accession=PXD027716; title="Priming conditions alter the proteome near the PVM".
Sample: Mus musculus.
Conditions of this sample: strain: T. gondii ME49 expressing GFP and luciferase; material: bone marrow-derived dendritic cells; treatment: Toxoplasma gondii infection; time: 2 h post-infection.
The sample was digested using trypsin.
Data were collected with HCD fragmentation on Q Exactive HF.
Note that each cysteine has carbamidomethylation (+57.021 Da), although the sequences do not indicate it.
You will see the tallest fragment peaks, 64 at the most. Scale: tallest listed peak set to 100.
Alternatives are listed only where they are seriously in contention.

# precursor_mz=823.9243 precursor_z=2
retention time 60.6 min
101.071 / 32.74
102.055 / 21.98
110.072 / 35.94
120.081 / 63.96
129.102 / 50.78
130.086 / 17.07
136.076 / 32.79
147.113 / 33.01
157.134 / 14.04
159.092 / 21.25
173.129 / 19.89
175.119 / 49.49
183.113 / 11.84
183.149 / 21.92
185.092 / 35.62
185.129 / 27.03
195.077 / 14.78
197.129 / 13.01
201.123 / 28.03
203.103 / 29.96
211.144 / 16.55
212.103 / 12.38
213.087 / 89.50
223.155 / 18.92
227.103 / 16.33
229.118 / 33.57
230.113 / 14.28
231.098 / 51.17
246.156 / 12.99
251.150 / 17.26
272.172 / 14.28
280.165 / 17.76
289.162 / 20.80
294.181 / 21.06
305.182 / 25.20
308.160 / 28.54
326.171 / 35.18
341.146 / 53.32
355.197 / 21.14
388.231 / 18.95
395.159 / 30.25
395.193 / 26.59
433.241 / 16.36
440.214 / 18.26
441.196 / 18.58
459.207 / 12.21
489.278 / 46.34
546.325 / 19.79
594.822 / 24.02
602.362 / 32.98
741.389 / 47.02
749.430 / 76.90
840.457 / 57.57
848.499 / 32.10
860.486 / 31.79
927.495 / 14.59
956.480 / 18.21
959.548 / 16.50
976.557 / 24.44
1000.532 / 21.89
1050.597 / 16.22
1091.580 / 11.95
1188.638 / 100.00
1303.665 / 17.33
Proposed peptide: ETLDPDQVFLTVNR
Match confidence: 0.99
Other contenders: nothing close
PTMs: none
Molecular formula: C72H115N19O25
Bonds covered: 12 of 13
Taxon: Mus musculus
Precursor neutral mass: 1645.834 Da
Order not shown by the fragments: E1-T2
Labelled peaks: y1 175.119, y2 289.162, y3 388.231, y4 489.278, y5 602.362, y6 749.430, y7 848.499, y8 976.557, y9 1091.580, y10 1188.638, y10 2+ 594.822, y11 1303.665, b2 231.098, b4 459.207, b2-H2O 213.087, b3-H2O 326.171, b4-H2O 441.196, a1 102.055, a2 203.103, TV-CO internal 173.129, TV-H2O internal 183.113, TV internal 201.123, LD internal 229.118, PDQ internal 341.146, PDQV internal 440.214, imm(Q) 101.071, imm(F) 120.081